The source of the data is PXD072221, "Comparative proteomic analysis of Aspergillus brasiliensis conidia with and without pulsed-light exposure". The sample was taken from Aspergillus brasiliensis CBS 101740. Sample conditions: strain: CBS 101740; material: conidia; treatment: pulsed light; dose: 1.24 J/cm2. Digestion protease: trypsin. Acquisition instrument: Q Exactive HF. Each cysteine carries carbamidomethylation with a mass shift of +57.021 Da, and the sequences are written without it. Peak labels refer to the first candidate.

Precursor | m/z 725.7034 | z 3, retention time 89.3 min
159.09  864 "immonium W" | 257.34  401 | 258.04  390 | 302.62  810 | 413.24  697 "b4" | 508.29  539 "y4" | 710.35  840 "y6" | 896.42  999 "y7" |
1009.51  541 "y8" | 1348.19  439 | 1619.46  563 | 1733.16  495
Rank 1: AILDLIGDPEELWSDYGIR (confidence 90%)
Elemental formula: C99H151N23O32; Calculated monoisotopic mass: 2174.0895 Da; Precursor mass error: -0.5 ppm; Bonds covered: 5 of 18; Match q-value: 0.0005; Organism: Aspergillus brasiliensis; Neutral mass: 2174.088 Da